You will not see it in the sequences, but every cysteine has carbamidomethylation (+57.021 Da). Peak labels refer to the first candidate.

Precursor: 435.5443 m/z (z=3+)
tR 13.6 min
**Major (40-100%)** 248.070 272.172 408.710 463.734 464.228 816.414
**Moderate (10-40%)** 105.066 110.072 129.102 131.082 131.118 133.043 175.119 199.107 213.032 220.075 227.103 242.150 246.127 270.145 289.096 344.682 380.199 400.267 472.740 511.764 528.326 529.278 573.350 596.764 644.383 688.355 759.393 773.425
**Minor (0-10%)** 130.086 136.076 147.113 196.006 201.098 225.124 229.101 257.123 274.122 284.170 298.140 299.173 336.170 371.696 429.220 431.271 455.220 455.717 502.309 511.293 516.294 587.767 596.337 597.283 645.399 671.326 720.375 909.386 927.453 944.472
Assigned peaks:
175.119,y1 +R
272.172,y2 +P
400.267,y3 +K
528.326,y4 +Q
688.355,y5 +C
344.682,y5(2+)
759.393,y6 +A
380.199,y6(2+)
816.414,y7 +G
408.710,y7(2+)
944.472,y8 +Q
472.740,y8(2+)
529.278,y9(2+) +L
248.070,b2 +SC
671.326,y5-NH3
336.170,y5-NH3(2+)
927.453,y8-NH3
464.228,y8-NH3(2+)
220.075,a2
242.150,int(LQ)
246.127,int(CL-CO)
257.123,int(QGA)
274.122,int(CL)
289.096,int(CQ)
299.173,int(LQG)
133.043,C(cam) immonium
Possible identities:
* SCLQGACQKPR	confident, 99%
Formula: C51H89N19O17S2
Mass error: -1.1 ppm
Order taken from the database: S1-C2

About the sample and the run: Sample conditions: run type: standard. The spectra were recorded with HCD fragmentation. The peptides are synthetic standards.